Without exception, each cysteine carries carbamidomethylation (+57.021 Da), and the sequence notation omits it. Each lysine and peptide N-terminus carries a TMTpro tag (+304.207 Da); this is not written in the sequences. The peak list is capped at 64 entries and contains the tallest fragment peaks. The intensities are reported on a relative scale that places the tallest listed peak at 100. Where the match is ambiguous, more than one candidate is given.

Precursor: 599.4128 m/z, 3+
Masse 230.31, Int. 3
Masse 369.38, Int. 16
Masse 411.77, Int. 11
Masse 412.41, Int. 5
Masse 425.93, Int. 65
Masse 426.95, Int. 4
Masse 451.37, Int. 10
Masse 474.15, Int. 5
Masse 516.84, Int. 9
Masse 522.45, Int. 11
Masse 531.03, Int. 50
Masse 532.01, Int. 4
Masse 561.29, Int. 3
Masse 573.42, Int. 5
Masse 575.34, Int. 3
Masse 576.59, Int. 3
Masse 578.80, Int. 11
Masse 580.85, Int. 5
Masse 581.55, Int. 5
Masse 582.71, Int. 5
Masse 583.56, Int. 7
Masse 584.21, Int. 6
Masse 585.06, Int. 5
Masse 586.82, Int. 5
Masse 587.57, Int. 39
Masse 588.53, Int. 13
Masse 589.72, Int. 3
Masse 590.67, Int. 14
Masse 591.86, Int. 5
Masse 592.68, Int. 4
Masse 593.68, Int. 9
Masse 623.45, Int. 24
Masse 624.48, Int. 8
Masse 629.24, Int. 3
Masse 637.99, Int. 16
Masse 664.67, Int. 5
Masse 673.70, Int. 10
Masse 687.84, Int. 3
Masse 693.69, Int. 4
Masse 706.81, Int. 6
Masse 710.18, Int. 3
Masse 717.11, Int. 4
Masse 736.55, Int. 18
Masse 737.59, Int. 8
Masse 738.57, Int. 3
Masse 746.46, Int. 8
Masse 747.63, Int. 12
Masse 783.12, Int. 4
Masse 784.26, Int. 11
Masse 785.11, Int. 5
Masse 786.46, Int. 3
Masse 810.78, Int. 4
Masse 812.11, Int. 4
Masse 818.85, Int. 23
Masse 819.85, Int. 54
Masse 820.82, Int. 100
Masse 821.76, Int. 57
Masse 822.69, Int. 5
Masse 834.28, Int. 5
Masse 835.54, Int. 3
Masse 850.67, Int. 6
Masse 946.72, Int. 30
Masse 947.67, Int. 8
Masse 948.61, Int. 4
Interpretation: KIPLITAK 99%
PTMs: only the fixed ones; Chemical formula: C66[13C]21H153N13[15N]6O19; Precursor mass error: +2.7 ppm; Intensity explained: 29%; Cleavages seen: 5 of 7; Protein: YEATS domain-containing protein 2 (YEATS2, Q9ULM3); Observed mass: 1795.217 Da
Identified fragments:
- 531.03: b4^2
- 587.57: b5^2
- 946.72: y6
- 623.45: y3
- 736.55: y4
- 637.99: b6^2
- 522.45: y2
- 451.37: y1
- 673.70: b7^2
- 593.68: p-18^3
- 624.48: y3+i
- 850.67: b2

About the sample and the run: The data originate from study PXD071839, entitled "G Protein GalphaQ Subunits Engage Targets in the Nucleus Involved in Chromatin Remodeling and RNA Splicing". In terms of species, the sample is from Homo sapiens. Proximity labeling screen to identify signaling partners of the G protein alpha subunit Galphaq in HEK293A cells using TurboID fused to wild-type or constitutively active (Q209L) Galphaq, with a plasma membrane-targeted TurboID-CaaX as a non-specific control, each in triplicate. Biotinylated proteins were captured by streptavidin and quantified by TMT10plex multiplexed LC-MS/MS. Experimental condition: strain: HEK293A; material: cells; extract: streptavidin pulldown of biotinylated proteins; multiplexed conditions: Galphaq(Q209L)-TurboID, Galphaq(wild type)-TurboID, TurboID-CaaX control. Proteolysis: trypsin. MS instrument: Orbitrap Fusion | fragmentation: CID. Low-resolution MS/MS; allow 0.5 m/z on fragment masses.